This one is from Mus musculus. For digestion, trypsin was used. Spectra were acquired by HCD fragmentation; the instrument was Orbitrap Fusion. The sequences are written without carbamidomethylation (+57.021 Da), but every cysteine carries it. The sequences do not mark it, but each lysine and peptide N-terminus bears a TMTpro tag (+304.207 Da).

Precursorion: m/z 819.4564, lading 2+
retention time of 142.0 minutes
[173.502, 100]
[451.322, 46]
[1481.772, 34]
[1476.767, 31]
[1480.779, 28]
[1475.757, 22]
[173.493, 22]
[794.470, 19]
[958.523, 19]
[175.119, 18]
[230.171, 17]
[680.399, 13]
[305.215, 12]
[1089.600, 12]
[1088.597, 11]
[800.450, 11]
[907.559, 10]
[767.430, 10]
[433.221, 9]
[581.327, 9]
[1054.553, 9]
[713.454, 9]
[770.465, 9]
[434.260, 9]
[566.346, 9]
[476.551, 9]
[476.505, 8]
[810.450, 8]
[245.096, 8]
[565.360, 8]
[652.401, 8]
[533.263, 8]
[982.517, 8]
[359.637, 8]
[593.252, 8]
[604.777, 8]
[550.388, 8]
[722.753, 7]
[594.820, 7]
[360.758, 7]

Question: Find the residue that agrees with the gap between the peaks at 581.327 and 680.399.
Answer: A gap of 99.072 fits valine (V), residue mass 99.068.

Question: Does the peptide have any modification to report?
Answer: No, none to report.

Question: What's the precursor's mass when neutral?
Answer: With 1.00728 as the proton mass, (m/z − 1.00728) × 2 = 1636.898 Da.

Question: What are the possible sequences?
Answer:
1. EFVSASFDK: near certain, 99%

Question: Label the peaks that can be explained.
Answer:
m/z 451.322: y1
m/z 566.346: y2
m/z 800.450: y4
m/z 958.523: y6
m/z 434.260: b1
m/z 581.327: b2
m/z 680.399: b3
m/z 767.430: b4
m/z 1054.553: b7-H2O
m/z 652.401: a3
m/z 810.450: prec-H2O++
m/z 305.215: cleaved tag

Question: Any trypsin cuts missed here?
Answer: Count: 0.